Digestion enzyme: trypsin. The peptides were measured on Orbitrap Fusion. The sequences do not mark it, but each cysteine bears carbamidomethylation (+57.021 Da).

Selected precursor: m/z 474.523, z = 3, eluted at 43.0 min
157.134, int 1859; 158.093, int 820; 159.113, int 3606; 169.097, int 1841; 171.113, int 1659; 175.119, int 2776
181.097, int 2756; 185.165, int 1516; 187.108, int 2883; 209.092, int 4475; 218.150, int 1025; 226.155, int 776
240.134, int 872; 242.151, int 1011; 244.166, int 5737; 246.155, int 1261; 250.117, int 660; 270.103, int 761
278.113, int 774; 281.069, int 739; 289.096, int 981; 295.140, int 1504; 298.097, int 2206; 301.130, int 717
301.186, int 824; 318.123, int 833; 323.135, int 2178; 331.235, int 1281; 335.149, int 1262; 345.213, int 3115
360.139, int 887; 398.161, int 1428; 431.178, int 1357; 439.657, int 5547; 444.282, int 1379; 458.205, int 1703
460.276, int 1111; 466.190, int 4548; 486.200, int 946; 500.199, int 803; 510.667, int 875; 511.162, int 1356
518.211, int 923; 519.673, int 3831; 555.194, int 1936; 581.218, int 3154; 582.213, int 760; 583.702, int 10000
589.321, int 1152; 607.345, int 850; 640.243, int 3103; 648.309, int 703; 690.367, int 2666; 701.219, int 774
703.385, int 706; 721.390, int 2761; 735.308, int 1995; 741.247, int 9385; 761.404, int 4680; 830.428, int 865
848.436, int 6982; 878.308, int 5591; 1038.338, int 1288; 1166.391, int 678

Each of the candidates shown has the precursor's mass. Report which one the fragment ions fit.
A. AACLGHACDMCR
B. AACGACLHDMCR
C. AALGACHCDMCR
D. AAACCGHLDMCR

C

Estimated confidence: 0.99
Peak assignments:
ion	m/z
y1-NH3	158.09
LG internal	171.11
y1	175.12
ALG internal	242.15
CH-CO internal	270.10
GAC internal	289.10
CH internal	298.10
y2-NH3	318.12
y2	335.15
y6++	439.66
y3	466.19
y7-H2O++	510.67
y7-NH3++	511.16
y7++	519.67
y8++	555.19
y4	581.22
y9++	583.70
y10++	640.24
y5	741.25
y6	878.31
y7	1038.34
y9	1166.39